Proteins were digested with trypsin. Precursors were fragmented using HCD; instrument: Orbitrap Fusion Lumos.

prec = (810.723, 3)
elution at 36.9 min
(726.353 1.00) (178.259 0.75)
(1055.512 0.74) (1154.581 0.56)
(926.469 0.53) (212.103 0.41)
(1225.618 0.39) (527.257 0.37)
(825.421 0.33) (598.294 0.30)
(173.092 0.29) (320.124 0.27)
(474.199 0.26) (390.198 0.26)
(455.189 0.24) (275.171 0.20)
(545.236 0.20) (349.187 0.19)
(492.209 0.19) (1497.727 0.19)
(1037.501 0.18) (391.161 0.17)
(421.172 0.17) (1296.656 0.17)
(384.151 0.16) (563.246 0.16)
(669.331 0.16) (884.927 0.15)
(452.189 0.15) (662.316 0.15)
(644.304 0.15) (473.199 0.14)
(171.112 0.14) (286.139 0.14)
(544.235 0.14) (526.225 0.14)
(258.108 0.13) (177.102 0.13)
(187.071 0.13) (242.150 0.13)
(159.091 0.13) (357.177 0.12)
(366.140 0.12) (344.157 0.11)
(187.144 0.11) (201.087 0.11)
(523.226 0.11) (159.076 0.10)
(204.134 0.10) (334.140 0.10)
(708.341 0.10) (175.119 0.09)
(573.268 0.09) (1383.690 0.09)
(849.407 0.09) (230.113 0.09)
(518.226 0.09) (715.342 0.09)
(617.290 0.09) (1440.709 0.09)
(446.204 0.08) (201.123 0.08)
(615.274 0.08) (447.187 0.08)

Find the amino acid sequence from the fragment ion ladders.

The precursor is at m/z 810.723, its charge is 3+, and its neutral mass is 2429.147 Da.

y series, read from the C-terminus, beginning at water plus a proton (19.018):
y2 204.134: +185.116 = a gap (could be G + K, in either order)
y3 275.171: +71.037 = A
y4 390.198: +115.027 = D
y5 527.257: +137.059 = H
y6 598.294: +71.037 = A
y7 669.331: +71.037 = A
y8 726.353: +57.022 = G
y9 825.421: +99.068 = V
y10 926.469: +101.048 = T
y11 1055.512: +129.043 = E
y12 1154.581: +99.069 = V
y13 1225.618: +71.037 = A
y14 1296.656: +71.038 = A
y15 1383.690: +87.034 = S
y16 1440.709: +57.019 = G
y17 1497.727: +57.018 = G
Difference between MH+ and the last y ion: 932.43 = a stretch of undetermined residues

b series read N-terminus first; origin at a proton (1.007):
b2 173.092: +172.085 = a gap (could be A + T, in either order)
b3 230.113: +57.021 = G
b5 492.209: +262.096 = a gap (could be D + F, or M + M, in either order)
b6 563.246: +71.037 = A
b7 662.316: +99.070 = V

The complement of y 1497.727 lies 271.12 from b 662.316: a gap (could be D + R, in either order)

Sequence with mass gaps: [gap 172.085]G[gap 262.096]AV[gap 271.12]GGSAAVETVGAAHDA[gap 185.116].

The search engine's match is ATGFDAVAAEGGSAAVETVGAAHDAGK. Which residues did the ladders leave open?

Gap 172.085 -> AT (172.085)
Gap 262.096 -> FD (262.095)
Gap 271.12 -> AAE (271.117)
Gap 185.116 -> GK (185.116)
Peptide mass: 2429.146 Da (calculated).

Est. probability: 0.99
Ions assigned:
int(TG)	159.076
int(AV)	171.112
b2	173.092
int(DA)	187.071
int(AE)	201.087
int(TV)	201.123
y2	204.134
b3-H2O	212.103
b3	230.113
int(AVA)	242.150
int(AEG)	258.108
y3	275.171
int(DAV)	286.139
int(GFD)	320.124
int(FDA)	334.140
int(DAVA)	357.177
y4	390.198
int(GFDA)	391.161
int(TGFD)	421.172
b5-H2O	474.199
b5	492.209
y5	527.257
b6-H2O	545.236
b6	563.246
y6	598.294
b7-H2O	644.304
b7	662.316
y7	669.331
y8-H2O	708.341
b8-H2O	715.342
y8	726.353
y9	825.421
y19²⁺	849.407
y20²⁺	884.927
y10	926.469
y11-H2O	1037.501
y11	1055.512
y12	1154.581
y13	1225.618
y14	1296.656
y15	1383.690
y16	1440.709
y17	1497.727